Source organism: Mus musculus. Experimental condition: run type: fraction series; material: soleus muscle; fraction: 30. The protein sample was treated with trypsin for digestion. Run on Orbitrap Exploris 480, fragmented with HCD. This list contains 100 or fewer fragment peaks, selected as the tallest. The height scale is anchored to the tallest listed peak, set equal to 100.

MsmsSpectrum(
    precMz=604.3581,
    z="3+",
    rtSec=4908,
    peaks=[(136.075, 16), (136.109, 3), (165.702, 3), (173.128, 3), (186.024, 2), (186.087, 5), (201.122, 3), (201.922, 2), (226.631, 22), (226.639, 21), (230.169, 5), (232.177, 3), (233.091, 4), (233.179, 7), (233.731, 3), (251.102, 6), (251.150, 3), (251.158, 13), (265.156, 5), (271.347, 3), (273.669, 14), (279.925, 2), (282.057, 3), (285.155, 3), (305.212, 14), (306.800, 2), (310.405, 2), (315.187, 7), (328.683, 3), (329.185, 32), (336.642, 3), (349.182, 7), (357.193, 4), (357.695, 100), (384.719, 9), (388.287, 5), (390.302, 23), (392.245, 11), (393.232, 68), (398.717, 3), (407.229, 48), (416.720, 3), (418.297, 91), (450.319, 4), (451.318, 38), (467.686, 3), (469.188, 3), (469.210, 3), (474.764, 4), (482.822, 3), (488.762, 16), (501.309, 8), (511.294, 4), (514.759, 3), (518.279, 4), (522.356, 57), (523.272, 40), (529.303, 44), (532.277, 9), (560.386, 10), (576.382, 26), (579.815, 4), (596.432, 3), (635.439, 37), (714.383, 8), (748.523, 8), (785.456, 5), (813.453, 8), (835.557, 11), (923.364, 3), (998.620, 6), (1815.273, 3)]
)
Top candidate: [+304.2071]-SHQGVYSLLAK[+304.2071]
Reliability: 0.99
Chemical formula: C70[13C]14H137N17[15N]4O22; Theoretical neutral mass: 1810.0598 Da; Mass error: -4.1 ppm; Explained intensity: 59%; From protein: Titin (Ttn, A2ASS6); Residues: 18377-18387; Species: Mus musculus; Neutral mass: 1810.052 Da; Order not shown by the fragments: none
Assignments: y1 451.318 | y2 522.356 | y3 635.439 | y4 748.523 | y5 835.557 | y6 998.620 | b1 392.245 | b2 529.303 | b2++ 265.156 | b3++ 329.185 | b4 714.383 | b4++ 357.695 | b5 813.453 | b5++ 407.229 | b6++ 488.762 | b7++ 532.277 | b2-H2O 511.294 | b4-NH3++ 349.182 | b5-NH3++ 398.717 | b7-H2O++ 523.272 | b8-H2O++ 579.815 | a2 501.309 | a5 785.456 | int. SL-CO 173.128 | int. QG 186.087 | int. SL 201.122 | int. YS-H2O 233.091 | int. YS 251.102 | int. QGV 285.155 | Imm-Y 136.075 | whole tag 305.212